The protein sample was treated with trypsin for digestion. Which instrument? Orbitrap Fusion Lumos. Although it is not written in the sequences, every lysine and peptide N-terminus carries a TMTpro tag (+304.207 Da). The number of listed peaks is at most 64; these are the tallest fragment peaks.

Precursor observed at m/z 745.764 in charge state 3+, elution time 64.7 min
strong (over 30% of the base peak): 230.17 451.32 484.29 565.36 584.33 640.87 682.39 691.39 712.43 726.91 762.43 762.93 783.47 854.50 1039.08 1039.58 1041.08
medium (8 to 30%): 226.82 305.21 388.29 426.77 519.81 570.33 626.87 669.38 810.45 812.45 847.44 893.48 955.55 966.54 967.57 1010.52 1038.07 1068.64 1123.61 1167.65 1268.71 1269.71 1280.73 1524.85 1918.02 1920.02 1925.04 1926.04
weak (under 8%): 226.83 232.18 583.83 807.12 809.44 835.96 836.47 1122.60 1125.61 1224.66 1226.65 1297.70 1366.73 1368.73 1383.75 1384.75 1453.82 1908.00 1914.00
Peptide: KDDAELTAAFNK
Confidence: 0.99
PTMs: only the fixed ones | Elemental formula: C81[13C]21H166N18[15N]6O30 | Share of listed intensity explained: 61% | Backbone bonds with an ion: 10 of 11 | Measured neutral mass: 2234.270 Da
Ions assigned: 584.33: b5++; 484.29: b3++; 565.36: y2; 712.43: y3; 640.87: b6++; 691.39: b7++; 783.47: y4; 762.93: b9++ iso1; 451.32: y1; 726.91: b8++; 762.43: b9++; 854.50: y5; 682.39: b7-H2O++; 955.55: y6; 426.77: b2++; 305.21: whole tag; 519.81: b4++; 967.57: b3; 1269.71: y9 iso1; 1068.64: y7; 1268.71: y9; 1167.65: b5; 1280.73: b6; 836.47: b10++ iso1; 835.96: b10++; 1384.75: y10 iso1; 1383.75: y10